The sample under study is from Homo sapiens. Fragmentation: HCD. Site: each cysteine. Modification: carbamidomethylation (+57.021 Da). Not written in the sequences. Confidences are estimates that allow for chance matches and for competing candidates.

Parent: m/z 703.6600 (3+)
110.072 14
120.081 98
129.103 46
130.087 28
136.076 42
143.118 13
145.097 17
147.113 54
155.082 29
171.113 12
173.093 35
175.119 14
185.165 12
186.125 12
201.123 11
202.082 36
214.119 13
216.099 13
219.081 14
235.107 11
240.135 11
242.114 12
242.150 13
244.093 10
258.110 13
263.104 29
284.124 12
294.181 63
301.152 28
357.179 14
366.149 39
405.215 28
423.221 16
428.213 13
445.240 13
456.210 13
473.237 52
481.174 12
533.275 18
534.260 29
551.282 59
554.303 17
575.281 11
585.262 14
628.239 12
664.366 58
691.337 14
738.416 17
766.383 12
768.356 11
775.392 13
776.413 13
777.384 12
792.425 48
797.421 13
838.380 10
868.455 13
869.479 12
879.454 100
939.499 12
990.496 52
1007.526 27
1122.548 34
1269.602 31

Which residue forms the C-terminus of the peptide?
Residue: lysine (K).

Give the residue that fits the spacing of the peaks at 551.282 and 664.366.
For a gap of 113.084, the match is leucine or isoleucine (L/I), with residue mass 113.084.

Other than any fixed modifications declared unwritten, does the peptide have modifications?
Yes, namely oxidation on M8.

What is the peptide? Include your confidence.
ASSNVFSM[+15.9949]FDQSQIQEFK - 99%

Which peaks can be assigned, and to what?
y1 (147.113), y2 (294.181), y3 (423.221), y4 (551.282), y5 (664.366), y6 (792.425), y7 (879.454), y8 (1007.526), y9 (1122.548), y10 (1269.602), y1-18 (129.103), y1-17 (130.087), y3-18 (405.215), y4-18 (533.275), y4-17 (534.260), y6-17 (775.392), y8-17 (990.496), NV-28 internal (186.125), SN internal (202.082), NV internal (214.119), QS internal (216.099), FS internal (235.107), QI internal (242.150), DQ internal (244.093), QE internal (258.110), FD internal (263.104), SNV internal (301.152), F immonium (120.081)

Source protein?
Myosin regulatory light chain 10 (MYL10, Q9BUA6), residues 39 to 56.